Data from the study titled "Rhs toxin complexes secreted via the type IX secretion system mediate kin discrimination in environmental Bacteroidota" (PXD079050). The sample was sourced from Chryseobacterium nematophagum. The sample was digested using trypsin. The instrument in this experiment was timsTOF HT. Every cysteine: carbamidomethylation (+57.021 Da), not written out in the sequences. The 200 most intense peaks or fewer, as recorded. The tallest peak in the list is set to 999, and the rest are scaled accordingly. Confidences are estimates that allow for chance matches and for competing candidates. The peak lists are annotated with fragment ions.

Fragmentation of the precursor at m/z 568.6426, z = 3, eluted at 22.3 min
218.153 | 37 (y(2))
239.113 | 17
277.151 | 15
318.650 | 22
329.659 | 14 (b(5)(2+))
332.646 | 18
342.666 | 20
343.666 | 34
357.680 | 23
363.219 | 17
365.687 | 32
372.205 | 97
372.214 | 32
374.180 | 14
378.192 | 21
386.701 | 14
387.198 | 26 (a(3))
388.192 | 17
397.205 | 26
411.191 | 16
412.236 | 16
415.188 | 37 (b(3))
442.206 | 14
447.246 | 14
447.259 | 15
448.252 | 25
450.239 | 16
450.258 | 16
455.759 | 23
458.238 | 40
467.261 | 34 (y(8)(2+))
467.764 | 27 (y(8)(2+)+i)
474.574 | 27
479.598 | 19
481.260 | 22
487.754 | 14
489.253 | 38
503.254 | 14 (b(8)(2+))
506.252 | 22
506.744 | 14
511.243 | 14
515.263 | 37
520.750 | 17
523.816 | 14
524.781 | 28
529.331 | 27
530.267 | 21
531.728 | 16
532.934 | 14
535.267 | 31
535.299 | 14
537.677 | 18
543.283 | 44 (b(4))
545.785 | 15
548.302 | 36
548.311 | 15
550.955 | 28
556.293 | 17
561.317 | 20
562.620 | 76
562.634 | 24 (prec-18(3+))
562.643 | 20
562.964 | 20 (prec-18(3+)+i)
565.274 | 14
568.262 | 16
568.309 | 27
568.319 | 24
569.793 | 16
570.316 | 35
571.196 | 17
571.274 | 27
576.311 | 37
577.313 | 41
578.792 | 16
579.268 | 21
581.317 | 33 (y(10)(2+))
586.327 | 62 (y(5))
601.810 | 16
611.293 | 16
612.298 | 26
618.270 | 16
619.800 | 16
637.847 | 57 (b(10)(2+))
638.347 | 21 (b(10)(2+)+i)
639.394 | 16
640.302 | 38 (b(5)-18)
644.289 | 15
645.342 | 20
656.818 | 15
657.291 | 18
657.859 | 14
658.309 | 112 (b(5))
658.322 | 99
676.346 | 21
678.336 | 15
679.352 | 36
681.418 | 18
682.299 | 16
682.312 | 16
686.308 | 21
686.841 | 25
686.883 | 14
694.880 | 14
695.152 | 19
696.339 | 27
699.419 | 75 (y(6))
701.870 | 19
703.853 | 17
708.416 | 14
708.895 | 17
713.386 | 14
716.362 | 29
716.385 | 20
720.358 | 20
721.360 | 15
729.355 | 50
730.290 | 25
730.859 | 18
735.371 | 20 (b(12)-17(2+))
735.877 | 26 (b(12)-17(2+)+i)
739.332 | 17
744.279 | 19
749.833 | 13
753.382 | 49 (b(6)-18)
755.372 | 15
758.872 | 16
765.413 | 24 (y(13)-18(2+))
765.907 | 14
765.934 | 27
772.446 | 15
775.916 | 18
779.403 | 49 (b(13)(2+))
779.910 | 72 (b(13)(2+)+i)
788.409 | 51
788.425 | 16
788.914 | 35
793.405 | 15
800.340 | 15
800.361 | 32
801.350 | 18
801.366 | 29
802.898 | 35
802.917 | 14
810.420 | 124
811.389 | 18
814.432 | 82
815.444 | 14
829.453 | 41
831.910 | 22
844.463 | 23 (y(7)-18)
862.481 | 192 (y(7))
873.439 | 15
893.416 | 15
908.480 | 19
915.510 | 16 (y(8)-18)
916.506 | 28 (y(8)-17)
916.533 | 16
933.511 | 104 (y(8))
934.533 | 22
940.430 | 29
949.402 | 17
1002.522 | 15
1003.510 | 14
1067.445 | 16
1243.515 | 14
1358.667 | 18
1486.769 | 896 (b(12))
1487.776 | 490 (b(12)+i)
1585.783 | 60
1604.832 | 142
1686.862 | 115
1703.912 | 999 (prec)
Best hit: REEKDIAYLRPDAK, very strong
Mass error: +3.4 ppm | Intensity explained: 51% | Backbone bonds with an ion: 10 of 13 | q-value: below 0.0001 | Protein: S-adenosylmethionine synthase (metK, A0A3M7LEA7) | Protein positions: 161-174 | Organism: Chryseobacterium nematophagum | Measured neutral mass: 1702.906 Da | Order not fixed by the main ion series: R1-E3, P11-D12